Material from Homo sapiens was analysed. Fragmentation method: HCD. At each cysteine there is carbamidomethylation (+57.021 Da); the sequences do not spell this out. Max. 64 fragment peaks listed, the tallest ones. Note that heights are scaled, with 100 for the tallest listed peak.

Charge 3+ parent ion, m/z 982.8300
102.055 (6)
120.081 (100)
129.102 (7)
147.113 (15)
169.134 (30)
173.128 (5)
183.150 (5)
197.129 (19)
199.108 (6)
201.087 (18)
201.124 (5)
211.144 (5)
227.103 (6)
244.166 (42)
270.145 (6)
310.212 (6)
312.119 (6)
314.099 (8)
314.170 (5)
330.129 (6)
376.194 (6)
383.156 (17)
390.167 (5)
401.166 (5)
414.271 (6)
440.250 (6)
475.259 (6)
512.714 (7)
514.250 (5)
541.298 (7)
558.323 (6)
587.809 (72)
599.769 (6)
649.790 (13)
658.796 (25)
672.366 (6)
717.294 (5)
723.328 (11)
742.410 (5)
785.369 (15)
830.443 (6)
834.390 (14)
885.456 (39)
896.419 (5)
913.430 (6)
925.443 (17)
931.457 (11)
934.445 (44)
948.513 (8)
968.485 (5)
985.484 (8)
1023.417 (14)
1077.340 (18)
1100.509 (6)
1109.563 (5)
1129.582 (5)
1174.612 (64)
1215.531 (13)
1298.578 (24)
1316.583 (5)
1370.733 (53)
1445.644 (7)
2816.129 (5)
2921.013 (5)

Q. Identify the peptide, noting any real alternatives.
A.
  PTGALTEDSIDDTFLPVPEYINQSVPK	99%

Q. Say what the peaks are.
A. {"Imm-F": 120.08, "y10^2": 587.81, "y10": 1174.61, "y12": 1370.73, "y2": 244.17, "int(PV-CO)": 169.13, "b13-H2O": 1298.58, "int(PV)": 197.13, "y1": 147.11, "b8": 785.37, "b12": 1215.53, "y8": 948.51, "b10": 985.48, "b14-H2O": 1445.64, "y1-H2O": 129.10, "b6": 541.30, "int(LPV)": 310.21, "int(PE)": 227.10, "b5": 440.25, "b11": 1100.51, "b2": 199.11, "y5": 558.32, "Imm-E": 102.06, "y6": 672.37, "b13": 1316.58, "int(SI)": 201.12, "int(LP-CO)": 183.15, "int(PEY)": 390.17, "int(LP)": 211.14, "y13^2": 742.41, "int(SI-CO)": 173.13}

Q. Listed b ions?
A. b2, b5, b6, b8, b10, b11, b12 and b13.

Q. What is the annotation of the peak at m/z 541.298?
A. At m/z 541.298 the ion is b6, which denotes the first 6 residues (PTGALT), charge 1+.

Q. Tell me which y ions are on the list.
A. y1, y2, y5, y6, y8, y10, y12 and y13.